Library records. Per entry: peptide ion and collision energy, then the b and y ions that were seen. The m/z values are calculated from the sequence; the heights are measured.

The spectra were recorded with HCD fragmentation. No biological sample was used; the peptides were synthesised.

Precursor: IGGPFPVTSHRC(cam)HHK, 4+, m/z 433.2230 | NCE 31
[147.113, 127](y1)  [171.113, 85](b2)  [228.134, 46](b3)  [284.172, 90](y2)  [325.187, 85](b4)
[420.212, 207](y10+++)  [437.714, 33](y6++)  [472.255, 232](b5)  [481.230, 38](y7++)  [497.261, 37](b10++)
[501.586, 59](y12+++)  [531.754, 455](y8++)  [569.308, 86](b6)  [581.288, 328](y9++)  [629.815, 999](y10++)
[703.349, 188](y11++)  [737.362, 37](y5)

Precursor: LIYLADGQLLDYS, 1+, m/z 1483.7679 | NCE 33
[227.175, 565](b2)  [269.113, 45](y2)  [390.239, 999](b3)  [497.224, 10](y4)  [503.323, 233](b4)
[574.360, 142](b5)  [689.387, 98](b6)  [746.408, 54](b7)  [874.467, 185](b8)  [987.551, 68](b9)

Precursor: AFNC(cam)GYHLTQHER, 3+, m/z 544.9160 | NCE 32
[175.119, 121](y1)  [219.113, 175](b2)  [304.162, 46](y2)  [333.156, 34](b3)  [335.667, 13](y5++)
[392.209, 17](y6++)  [441.220, 96](y3)  [460.738, 172](y7++)  [542.270, 60](y8++)  [569.279, 101](y4)
[570.781, 205](y9++)  [650.796, 409](y10++)  [670.327, 287](y5)  [707.818, 999](y11++)  [781.352, 116](y12++)
[783.411, 241](y6)  [920.470, 182](y7)  [1083.533, 30](y8)  [1140.554, 65](y9)

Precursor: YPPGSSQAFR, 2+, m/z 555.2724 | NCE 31
[175.119, 31](y1)  [261.123, 124](b2)  [358.176, 3](b3)  [393.224, 8](y3)  [415.198, 3](b4)
[425.214, 215](y8++)  [473.741, 608](y9++)  [521.283, 9](y4)  [608.315, 15](y5)  [695.347, 25](y6)
[752.369, 87](y7)  [849.421, 999](y8)  [946.474, 16](y9)

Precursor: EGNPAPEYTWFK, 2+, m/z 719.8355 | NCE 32
[147.113, 80](y1)  [187.071, 97](b2)  [294.181, 112](y2)  [301.114, 209](b3)  [398.167, 48](b4)
[469.204, 49](b5)  [480.261, 140](y3)  [485.737, 306](y7++)  [521.256, 17](y8++)  [569.782, 58](y9++)
[581.308, 135](y4)  [695.299, 11](b7)  [744.372, 144](y5)  [873.414, 68](y6)  [970.467, 999](y7)
[1041.504, 123](y8)  [1138.557, 261](y9)

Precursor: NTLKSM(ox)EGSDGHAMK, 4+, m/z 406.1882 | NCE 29
[147.113, 999](y1)  [216.098, 126](b2)  [243.628, 87](y4++)  [272.139, 964](y5++)  [278.153, 331](y2)
[329.652, 286](y6++)  [349.190, 479](y3)  [373.169, 124](y7++)  [401.679, 847](y8++)  [431.857, 839](y12+++)
[466.201, 374](y9++)  [469.552, 609](y13+++)  [486.249, 117](y4)  [543.271, 483](y5)  [583.234, 481](y11++)
[647.282, 459](y12++)  [658.298, 174](y6)  [745.330, 301](y7)  [802.351, 356](y8)  [931.394, 171](y9)

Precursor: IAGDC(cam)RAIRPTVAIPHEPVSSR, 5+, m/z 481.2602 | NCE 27
[175.119, 15](y1)  [185.128, 144](b2)  [242.150, 13](b3)  [273.156, 228](y5++)  [337.677, 18](y6++)
[349.183, 105](y3)  [357.177, 45](b4)  [448.251, 57](y4)  [454.733, 119](y8++)  [461.250, 16](b13+++)
[545.304, 999](y5)  [555.795, 490](b10++)  [576.982, 32](b16+++)  [655.854, 172](b12++)  [674.347, 150](y6)
[691.372, 497](b13++)  [747.914, 110](b14++)  [811.406, 31](y7)  [908.458, 23](y8)

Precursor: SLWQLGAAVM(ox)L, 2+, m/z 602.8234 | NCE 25
[132.102, 245](y1)  [201.123, 148](b2)  [279.137, 999](y2)  [378.206, 276](y3)  [387.203, 250](b3)
[449.243, 205](y4)  [515.261, 130](b4)  [577.301, 216](y6)  [628.345, 300](b5)  [690.385, 217](y7)
[756.404, 179](b7)  [827.441, 295](b8)  [926.509, 310](b9)

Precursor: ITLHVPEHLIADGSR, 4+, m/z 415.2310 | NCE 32
[175.119, 145](y1)  [215.139, 98](b2)  [233.145, 28](b4++)  [262.151, 17](y2)  [319.172, 916](y3)
[434.199, 287](y4)  [434.735, 346](y8++)  [444.234, 210](y12+++)  [464.256, 303](b8++)  [465.282, 141](b4)
[499.257, 52](y9++)  [505.237, 999](y5)  [520.798, 32](b9++)  [547.783, 427](y10++)  [564.350, 114](b5)
[597.317, 193](y11++)  [618.321, 956](y6)  [665.847, 34](y12++)  [731.405, 412](y7)  [790.446, 125](b7)
[868.464, 114](y8)  [927.505, 38](b8)  [997.506, 54](y9)  [1094.559, 232](y10)